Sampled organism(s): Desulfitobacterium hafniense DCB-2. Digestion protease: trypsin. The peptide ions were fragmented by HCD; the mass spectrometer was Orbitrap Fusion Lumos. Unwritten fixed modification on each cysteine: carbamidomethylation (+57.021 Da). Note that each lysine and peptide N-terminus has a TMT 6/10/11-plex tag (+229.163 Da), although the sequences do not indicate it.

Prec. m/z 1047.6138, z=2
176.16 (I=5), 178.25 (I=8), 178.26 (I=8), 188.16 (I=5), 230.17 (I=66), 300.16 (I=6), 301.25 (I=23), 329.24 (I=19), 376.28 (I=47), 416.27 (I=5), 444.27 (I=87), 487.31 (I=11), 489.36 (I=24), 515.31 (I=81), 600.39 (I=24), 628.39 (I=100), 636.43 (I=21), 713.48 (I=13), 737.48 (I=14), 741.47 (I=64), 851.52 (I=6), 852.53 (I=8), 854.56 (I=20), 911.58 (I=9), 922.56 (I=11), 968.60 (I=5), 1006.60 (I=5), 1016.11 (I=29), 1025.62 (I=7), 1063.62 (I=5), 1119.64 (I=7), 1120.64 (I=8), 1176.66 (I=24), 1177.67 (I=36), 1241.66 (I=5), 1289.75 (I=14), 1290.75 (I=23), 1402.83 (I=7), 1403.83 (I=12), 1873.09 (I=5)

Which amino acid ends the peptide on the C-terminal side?
Lysine, written K.

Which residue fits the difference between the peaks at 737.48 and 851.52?
The gap equals 114.04 and corresponds to asparagine (N), which has a residue mass of 114.04.

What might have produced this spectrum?
VDALIIGGGM(+15.99)ANTFLK (99%)

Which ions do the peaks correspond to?
- tag ion, 230.17
- int(DAL), 300.16
- a1, 301.25
- b1, 329.24
- y1, 376.28
- a2, 416.27
- b2, 444.27
- a3, 487.31
- y2, 489.36
- b3, 515.31
- a4, 600.39
- b4, 628.39
- y3, 636.43
- a5, 713.48
- y4, 737.48
- b5, 741.47
- y5, 851.52
- b6, 854.56
- b7, 911.58
- y6, 922.56
- b8, 968.60
- b9, 1025.62
- y9-64, 1119.64
- y9-64 M+1, 1120.64
- y10-64, 1176.66
- y11-64, 1289.75
- y12-64, 1402.83

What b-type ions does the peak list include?
b1, b2, b3, b4, b5, b6, b7, b8 and b9.

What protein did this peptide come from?
Phosphoglycerate kinase (pgk, B8FXW2), residues 214 to 229.